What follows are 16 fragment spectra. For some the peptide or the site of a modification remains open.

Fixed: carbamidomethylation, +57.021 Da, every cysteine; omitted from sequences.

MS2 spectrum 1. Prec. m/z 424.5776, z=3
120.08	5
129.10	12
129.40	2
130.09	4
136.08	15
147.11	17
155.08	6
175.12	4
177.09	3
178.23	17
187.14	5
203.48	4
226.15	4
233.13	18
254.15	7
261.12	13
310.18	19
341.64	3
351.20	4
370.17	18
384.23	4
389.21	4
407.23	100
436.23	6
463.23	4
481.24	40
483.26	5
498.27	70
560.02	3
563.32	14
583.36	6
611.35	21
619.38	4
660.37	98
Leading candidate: KPSANIPGVPYK isolated at M+1 (99%)
Molecular formula: C59H95N15O16
Peak identities:
  129.10 y1-H2O
  130.09 y1-NH3
  136.08 Y immonium
  147.11 y1
  155.08 int PG
  226.15 b2
  233.13 int PY-CO
  254.15 int PGV
  261.12 int PY
  310.18 y2
  351.20 int PGVP
  370.17 int PSAN
  407.23 y3
  481.24 b5-NH3
  498.27 b5
  563.32 y5
  583.36 a6
  611.35 b6
  660.37 y6

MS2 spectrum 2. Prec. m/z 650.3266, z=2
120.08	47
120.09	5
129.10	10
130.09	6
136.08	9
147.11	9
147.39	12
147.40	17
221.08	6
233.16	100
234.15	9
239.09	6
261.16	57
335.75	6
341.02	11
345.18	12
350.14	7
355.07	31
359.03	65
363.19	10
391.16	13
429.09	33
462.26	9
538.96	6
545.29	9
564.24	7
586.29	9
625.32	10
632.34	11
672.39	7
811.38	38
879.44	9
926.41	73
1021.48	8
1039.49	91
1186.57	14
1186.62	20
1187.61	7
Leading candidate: LFIDGQ[Deamidated]YVESK (95%)
Molecular formula: C60H90N12O20
Peak identities:
  120.08 F immonium
  129.10 y1-H2O
  130.09 y1-NH3
  136.08 Y immonium
  147.11 y1
  233.16 a2
  234.15 y2
  261.16 b2
  345.18 y3-H2O
  363.19 y3
  462.26 y4
  625.32 y5
  811.38 y7
  926.41 y8
  1021.48 y9-H2O
  1039.49 y9
  1186.57 y10

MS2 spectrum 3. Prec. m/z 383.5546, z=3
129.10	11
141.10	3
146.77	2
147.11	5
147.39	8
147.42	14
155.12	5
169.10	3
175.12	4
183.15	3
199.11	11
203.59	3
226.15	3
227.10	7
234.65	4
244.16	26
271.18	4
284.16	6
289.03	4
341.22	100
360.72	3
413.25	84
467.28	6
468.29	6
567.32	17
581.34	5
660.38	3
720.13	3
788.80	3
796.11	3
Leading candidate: KAAAAPAPEPPK isolated at M+1 (99%)
Molecular formula: C52H86N14O15
Peak identities:
  129.10 y1-H2O
  141.10 int AP-CO
  147.11 y1
  169.10 int AP
  199.11 int PE-CO
  226.15 y2-H2O
  227.10 int PE
  244.16 y2
  271.18 b3
  284.16 y5++
  341.22 y3
  413.25 b5
  567.32 y5
  581.34 b7
  660.38 b8-H2O

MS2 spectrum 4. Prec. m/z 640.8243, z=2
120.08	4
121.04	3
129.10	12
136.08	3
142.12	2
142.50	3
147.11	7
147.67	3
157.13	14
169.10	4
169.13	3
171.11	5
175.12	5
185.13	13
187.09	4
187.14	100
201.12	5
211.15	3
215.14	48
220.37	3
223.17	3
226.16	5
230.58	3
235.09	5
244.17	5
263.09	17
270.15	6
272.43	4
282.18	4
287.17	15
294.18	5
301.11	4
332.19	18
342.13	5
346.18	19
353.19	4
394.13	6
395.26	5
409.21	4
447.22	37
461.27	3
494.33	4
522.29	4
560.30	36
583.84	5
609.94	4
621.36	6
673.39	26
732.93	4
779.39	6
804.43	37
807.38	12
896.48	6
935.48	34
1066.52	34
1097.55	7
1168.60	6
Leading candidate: TIMMMIIN[Deamidated]NAK (98%)
Molecular formula: C54H97N13O16S3
Peak identities:
  129.10 y1-H2O
  147.11 y1
  187.14 a2
  201.12 y2-NH3
  215.14 b2
  263.09 int MM
  301.11 int N[Deamidated]NA
  332.19 y3
  346.18 b3
  394.13 int MMM
  447.22 y4
  560.30 y5
  673.39 y6
  804.43 y7
  935.48 y8
  1066.52 y9

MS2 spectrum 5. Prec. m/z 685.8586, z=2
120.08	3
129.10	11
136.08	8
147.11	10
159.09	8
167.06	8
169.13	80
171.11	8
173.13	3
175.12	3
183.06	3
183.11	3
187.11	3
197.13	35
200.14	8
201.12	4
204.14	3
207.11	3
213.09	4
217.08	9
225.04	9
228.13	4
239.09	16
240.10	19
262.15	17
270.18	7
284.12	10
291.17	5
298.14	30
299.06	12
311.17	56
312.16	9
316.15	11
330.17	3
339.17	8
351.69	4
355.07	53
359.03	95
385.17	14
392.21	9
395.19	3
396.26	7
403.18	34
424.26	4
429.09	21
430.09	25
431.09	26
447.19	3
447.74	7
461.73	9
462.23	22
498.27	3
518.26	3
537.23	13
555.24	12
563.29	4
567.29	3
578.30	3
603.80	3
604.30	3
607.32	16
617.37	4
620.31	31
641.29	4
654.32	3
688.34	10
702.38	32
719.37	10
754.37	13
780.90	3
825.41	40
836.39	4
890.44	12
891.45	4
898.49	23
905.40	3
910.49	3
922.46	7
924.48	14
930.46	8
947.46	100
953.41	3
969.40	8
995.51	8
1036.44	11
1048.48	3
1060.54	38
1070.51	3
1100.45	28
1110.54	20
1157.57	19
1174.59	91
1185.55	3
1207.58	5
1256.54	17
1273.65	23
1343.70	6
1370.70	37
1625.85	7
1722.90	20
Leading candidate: PVNLGGNVGTWEK (99%)
Molecular formula: C61H95N17O19
Peak identities:
  129.10 y1-H2O
  147.11 y1
  159.09 W immonium
  169.13 a2
  197.13 b2
  228.13 int LGG
  311.17 b3
  396.26 a4
  424.26 b4
  462.23 y3
  563.29 y4
  620.31 y5
  719.37 y6
  890.44 y8
  947.46 y9
  1060.54 y10
  1157.57 y11-NH3
  1174.59 y11
  1207.58 b12-NH3
  1273.65 y12

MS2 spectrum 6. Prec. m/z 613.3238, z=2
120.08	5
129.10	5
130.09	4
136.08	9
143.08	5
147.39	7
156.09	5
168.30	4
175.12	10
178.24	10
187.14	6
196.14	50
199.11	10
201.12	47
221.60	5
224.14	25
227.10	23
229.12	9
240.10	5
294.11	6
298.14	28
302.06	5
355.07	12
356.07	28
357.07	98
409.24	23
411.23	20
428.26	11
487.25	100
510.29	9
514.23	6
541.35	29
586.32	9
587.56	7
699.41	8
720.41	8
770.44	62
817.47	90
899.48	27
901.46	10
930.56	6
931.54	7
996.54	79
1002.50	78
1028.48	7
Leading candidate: DLPEALVPQDK isolated at M+1 (90%)
Molecular formula: C54H89N13O19
Peak identities:
  129.10 y1-H2O
  130.09 y1-NH3
  201.12 a2
  229.12 b2
  298.14 int PEA
  487.25 y4
  510.29 int PEALV
  586.32 y5
  699.41 y6
  770.44 y7
  899.48 y8
  996.54 y9

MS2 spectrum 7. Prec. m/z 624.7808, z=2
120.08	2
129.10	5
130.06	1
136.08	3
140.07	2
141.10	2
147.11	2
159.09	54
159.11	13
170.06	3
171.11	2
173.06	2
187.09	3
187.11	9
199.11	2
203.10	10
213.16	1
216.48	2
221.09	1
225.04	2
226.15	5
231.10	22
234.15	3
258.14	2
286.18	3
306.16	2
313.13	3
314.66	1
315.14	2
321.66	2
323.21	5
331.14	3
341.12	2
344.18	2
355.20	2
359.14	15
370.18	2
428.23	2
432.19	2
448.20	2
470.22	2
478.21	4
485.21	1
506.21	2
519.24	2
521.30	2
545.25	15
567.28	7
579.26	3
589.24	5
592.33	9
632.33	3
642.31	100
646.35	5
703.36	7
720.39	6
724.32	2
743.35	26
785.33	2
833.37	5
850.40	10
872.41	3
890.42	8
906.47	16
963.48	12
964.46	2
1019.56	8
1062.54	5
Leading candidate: N[Deamidated]GWFTPPKEDG (98%)
Molecular formula: C57H77N13O19
Peak identities:
  120.08 F immonium
  159.09 W immonium
  171.11 int TP-CO
  173.06 b2
  199.11 int TP
  226.15 int PK
  258.14 int KE
  321.66 y6++
  323.21 int PPK
  331.14 a3
  341.12 b3-H2O
  355.20 int PKE
  359.14 b3
  448.20 y4
  470.22 int PKED
  478.21 a4
  506.21 b4
  545.25 y5
  567.28 y10++
  589.24 b5-H2O
  642.31 y6
  743.35 y7
  872.41 y8-H2O
  890.42 y8

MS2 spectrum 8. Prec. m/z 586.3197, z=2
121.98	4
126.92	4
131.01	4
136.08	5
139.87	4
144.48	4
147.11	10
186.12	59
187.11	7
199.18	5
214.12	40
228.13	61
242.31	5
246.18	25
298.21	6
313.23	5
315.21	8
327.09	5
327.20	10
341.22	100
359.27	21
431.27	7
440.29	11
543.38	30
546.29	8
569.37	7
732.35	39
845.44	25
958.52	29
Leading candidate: NVLIGEN[Deamidated]NVAK (80%); NVLIGENN[Deamidated]VAK (15%)
The doubt is over which residue is modified.
Peak identities for the first candidate:
  147.11 y1
  186.12 a2
  214.12 b2
  327.20 b3
  431.27 y4
  440.29 b4
  546.29 y5
  732.35 y7
  845.44 y8
  958.52 y9

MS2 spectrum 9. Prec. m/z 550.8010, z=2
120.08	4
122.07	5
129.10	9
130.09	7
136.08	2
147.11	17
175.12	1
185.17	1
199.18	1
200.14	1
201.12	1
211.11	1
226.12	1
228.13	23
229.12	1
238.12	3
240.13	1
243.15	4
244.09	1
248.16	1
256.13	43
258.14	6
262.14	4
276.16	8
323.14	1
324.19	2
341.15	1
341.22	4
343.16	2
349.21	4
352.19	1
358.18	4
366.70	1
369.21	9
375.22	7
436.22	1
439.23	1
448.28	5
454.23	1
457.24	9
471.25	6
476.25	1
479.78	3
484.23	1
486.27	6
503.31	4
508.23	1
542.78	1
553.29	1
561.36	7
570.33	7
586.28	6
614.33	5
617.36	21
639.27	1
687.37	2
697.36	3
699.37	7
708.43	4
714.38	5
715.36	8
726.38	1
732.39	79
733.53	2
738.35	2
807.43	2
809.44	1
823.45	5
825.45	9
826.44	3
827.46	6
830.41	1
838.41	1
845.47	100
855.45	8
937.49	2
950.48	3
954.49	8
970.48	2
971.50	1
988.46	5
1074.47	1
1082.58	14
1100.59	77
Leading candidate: [Formyl]-NILDNKVEK (85%)
Molecular formula: C47H81N13O17
Peak identities:
  129.10 y1-H2O
  130.09 y1-NH3
  147.11 y1
  201.12 int LD-CO
  228.13 a2
  229.12 int LD
  238.12 b2-H2O
  243.15 int NK
  256.13 b2
  258.14 y2-H2O
  276.16 y2
  341.22 a3
  343.16 int LDN
  366.70 y6++
  369.21 b3
  375.22 y3
  457.24 int DNKV
  471.25 int LDNK
  479.78 y8++
  503.31 y4
  617.36 y5
  714.38 y6-H2O
  715.36 y6-NH3
  726.38 b6
  732.39 y6
  807.43 b7-H2O
  825.45 b7
  827.46 y7-H2O
  845.47 y7
  954.49 b8
  1100.59 parent

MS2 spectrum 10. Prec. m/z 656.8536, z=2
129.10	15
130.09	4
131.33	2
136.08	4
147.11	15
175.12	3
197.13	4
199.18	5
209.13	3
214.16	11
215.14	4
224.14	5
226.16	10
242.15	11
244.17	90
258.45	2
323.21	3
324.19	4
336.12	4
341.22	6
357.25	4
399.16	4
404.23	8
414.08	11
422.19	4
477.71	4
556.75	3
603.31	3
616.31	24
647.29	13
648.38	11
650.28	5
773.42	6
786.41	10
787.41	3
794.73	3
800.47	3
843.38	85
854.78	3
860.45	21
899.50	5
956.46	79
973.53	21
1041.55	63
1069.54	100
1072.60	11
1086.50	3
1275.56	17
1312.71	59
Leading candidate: GRDWNVDLIPK (75%)
Peak identities:
  129.10 y1-H2O
  130.09 y1-NH3
  147.11 y1
  226.16 y2-H2O
  244.17 y2
  357.25 y3
  422.19 b7++
  843.38 b7
  956.46 b8
  1041.55 a9
  1069.54 b9
  1312.71 parent

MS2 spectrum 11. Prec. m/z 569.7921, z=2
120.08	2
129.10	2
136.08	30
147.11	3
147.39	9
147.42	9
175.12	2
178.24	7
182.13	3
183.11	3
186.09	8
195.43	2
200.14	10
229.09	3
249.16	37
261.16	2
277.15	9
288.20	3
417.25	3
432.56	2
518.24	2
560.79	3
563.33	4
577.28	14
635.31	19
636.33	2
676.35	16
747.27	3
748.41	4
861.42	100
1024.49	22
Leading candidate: LYGQVCELR isolated at M+1 (99%)
Molecular formula: C49H80N14O15S
Peak identities:
  136.08 Y immonium
  175.12 y1
  186.09 int GQ
  249.16 a2
  277.15 b2
  288.20 y2
  417.25 y3
  577.28 y4
  676.35 y5
  861.42 y7
  1024.49 y8

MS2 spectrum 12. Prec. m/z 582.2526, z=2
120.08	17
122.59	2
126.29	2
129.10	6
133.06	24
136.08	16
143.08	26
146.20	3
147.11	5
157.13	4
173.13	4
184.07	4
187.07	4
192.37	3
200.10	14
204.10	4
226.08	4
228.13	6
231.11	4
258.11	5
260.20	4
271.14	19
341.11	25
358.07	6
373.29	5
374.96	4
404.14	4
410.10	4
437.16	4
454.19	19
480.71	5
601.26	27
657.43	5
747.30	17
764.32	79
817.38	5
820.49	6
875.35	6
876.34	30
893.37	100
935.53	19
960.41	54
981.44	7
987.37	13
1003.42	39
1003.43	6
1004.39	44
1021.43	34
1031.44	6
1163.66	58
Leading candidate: AAQEYFIDAN with a sodium ion in place of a proton (+21.982 Da); the site is not settled (90%)
Peak identities:
  120.08 F immonium
  133.06 y1
  136.08 Y immonium
  143.08 b2
  187.07 y2-NH3
  200.10 int AQ
  204.10 y2
  258.11 int QE
  271.14 b3
  341.11 y3
  437.16 y4-NH3
  454.19 y4
  601.26 y5
  747.30 y6-NH3
  764.32 y6
  875.35 y7-H2O
  876.34 y7-NH3
  893.37 y7
  960.41 b8
  1003.42 y8-H2O
  1004.39 y8-NH3
  1021.43 y8
  1031.44 b9

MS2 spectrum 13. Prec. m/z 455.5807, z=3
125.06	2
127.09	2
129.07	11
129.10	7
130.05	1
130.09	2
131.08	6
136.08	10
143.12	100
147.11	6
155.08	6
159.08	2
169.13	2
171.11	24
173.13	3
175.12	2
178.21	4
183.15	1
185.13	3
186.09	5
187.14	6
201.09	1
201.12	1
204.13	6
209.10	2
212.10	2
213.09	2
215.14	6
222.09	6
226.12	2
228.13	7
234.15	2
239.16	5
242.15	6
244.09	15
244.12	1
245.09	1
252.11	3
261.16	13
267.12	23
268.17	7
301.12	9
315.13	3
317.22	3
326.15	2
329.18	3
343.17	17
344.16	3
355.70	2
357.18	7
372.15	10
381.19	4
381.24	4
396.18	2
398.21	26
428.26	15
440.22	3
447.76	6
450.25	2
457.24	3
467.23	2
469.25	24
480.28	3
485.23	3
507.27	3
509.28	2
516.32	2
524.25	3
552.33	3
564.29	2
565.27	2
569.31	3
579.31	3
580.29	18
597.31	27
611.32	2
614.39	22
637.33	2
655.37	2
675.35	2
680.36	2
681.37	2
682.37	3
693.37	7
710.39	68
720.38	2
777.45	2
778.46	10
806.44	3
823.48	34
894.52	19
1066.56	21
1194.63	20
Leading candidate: GLGAGDALLQAHNK (99%)
Molecular formula: C58H97N19O19
Peak identities:
  129.07 int GA
  129.10 y1-H2O
  130.09 y1-NH3
  131.08 y2++
  143.12 a2
  147.11 y1
  171.11 b2
  185.13 int AL
  186.09 int GAG
  209.10 int AH
  228.13 b3
  242.15 int LQ
  244.09 int AGD
  252.11 int HN
  261.16 y2
  301.12 int GAGD
  315.13 int AGDA
  355.70 y6++
  357.18 int GDAL
  398.21 y3
  447.76 y8++
  450.25 int LQAH
  469.25 y4
  524.25 b7-H2O
  569.31 y11++
  597.31 y5
  637.33 b8-H2O
  693.37 y6-NH3
  710.39 y6
  823.48 y7
  894.52 y8
  1066.56 y10
  1194.63 y12

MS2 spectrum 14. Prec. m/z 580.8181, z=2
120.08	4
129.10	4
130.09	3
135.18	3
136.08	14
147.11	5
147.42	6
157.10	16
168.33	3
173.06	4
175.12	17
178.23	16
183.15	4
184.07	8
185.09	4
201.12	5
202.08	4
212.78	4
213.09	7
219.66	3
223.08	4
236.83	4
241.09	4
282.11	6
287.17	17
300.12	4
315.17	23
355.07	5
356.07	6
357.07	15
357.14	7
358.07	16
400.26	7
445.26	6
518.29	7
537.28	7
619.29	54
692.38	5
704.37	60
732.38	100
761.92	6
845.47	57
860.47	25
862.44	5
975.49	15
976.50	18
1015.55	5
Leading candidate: GSGLILGNCIR isolated at M+1 (99%)
Molecular formula: C48H86N16O15S
Peak identities:
  175.12 y1
  184.07 b3-H2O
  202.08 b3
  287.17 a4
  315.17 b4
  619.29 y5
  732.38 y6
  845.47 y7

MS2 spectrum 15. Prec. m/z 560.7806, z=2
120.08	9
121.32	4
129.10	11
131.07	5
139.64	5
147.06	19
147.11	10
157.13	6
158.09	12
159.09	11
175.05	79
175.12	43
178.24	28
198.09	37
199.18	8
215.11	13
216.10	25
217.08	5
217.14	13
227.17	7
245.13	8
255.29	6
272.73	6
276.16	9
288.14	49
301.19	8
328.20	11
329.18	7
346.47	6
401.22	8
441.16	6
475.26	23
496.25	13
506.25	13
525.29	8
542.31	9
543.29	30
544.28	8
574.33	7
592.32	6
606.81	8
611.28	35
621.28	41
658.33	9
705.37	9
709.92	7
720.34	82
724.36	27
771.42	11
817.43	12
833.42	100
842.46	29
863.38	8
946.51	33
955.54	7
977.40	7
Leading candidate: [Carbamyl]-MLLVDTEEK (85%)
Molecular formula: C47H81N11O18S
Peak identities:
  129.10 y1-H2O
  147.06 a1
  147.11 y1
  175.05 b1
  199.18 int LL-CO
  217.08 int DT
  227.17 int LL
  276.16 y2
  288.14 b2
  401.22 b3
  506.25 y4
  621.28 y5
  720.34 y6
  833.42 y7
  946.51 y8

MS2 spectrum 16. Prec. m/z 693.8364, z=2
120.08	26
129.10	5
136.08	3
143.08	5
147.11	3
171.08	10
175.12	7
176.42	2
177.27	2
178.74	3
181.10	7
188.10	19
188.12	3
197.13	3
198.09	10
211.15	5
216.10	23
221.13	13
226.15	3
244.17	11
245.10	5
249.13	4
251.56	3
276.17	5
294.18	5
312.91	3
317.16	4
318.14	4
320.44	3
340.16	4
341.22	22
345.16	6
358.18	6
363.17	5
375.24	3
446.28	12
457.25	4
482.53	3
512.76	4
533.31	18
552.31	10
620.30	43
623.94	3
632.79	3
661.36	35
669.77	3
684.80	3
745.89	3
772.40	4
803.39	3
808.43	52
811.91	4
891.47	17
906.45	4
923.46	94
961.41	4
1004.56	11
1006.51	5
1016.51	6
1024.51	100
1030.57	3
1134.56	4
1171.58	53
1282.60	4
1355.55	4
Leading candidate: NTFTN[Deamidated]FQSAVTR (99%)
Molecular formula: C60H91N17O21
Peak identities:
  120.08 F immonium
  175.12 y1
  188.10 a2
  198.09 b2-H2O
  216.10 b2
  221.13 int TF-CO
  249.13 int TF
  276.17 y2
  345.16 b3-H2O
  363.17 b3
  375.24 y3
  446.28 y4
  512.76 y9++
  533.31 y5
  661.36 y6
  808.43 y7
  923.46 y8
  1024.51 y9
  1171.58 y10

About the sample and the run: Organisms in this study: Spodoptera frugiperda and Trichoplusia ni. The proteins were cleaved with trypsin. Charge deconvolution was applied to those fragments whose charge was readable.